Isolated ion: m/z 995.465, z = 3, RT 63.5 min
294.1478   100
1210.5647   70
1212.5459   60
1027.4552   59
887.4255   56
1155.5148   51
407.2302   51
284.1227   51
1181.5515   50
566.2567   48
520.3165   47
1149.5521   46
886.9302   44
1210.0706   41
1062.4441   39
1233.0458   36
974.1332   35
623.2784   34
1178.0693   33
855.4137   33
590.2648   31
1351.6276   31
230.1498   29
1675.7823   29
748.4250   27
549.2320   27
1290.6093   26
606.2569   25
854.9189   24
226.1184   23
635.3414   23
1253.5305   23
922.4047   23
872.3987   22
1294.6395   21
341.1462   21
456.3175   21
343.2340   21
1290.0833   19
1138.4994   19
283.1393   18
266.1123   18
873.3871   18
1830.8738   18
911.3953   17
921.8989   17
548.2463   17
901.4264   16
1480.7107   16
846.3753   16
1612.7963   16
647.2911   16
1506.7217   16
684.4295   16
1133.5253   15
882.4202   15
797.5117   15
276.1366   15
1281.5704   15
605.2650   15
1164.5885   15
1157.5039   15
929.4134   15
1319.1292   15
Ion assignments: 294.1478 -> y2 | 407.2302 -> y3 | 520.3165 -> y4 | 635.3414 -> y5 | 748.4250 -> y6 | 1164.5885 -> y9 | 1675.7823 -> y14 | 886.9302 -> y15^2 | 1181.5515 -> y21^2 | 1210.0706 -> y22^2 | 284.1227 -> b3 | 341.1462 -> b4 | 566.2567 -> b6 | 623.2784 -> b7 | 1027.4552 -> b11 | 1155.5148 -> b12 | 1212.5459 -> b13 | 846.3753 -> b18^2 | 1062.4441 -> b21^2 | 1233.0458 -> b24^2 | 230.1498 -> y2-CH4SO | 276.1366 -> y2-H2O | 343.2340 -> y3-CH4SO | 456.3175 -> y4-CH4SO | 684.4295 -> y6-CH4SO | 797.5117 -> y7-CH4SO | 1149.5521 -> y21-CH4SO^2 | 1178.0693 -> y22-CH4SO^2 | 266.1123 -> b3-H2O | 548.2463 -> b6-H2O | 549.2320 -> b6-NH3 | 605.2650 -> b7-H2O | 606.2569 -> b7-NH3 | 872.3987 -> b10-H2O | 873.3871 -> b10-NH3 | 1138.4994 -> b12-NH3 | 974.1332 -> prec-CH4SO^3 | 226.1184 -> int PQ | 283.1393 -> int GPQ | 590.2648 -> int PP[Oxidation]GHQG | 887.4255 -> y15^2 M+1 | 1210.5647 -> y22^2 M+1
Peptide matches: {"GPEGPQGPP[Oxidation]GHQGPP[Oxidation]GPDEC[Propionamide]EILDIIM[Oxidation]K": "fair, 65%"}
Precursor neutral mass: 2983.373 Da

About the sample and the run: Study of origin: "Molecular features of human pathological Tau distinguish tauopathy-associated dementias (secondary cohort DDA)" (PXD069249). Origin (species): Homo sapiens. Recorded for this sample: material: brain tissue, Brodmann area 39; extract: sarkosyl-insoluble fraction; clinical group: progressive supranuclear palsy. Digestion of the proteins employed trypsin. Spectra were acquired by HCD fragmentation; the instrument was Q Exactive HF.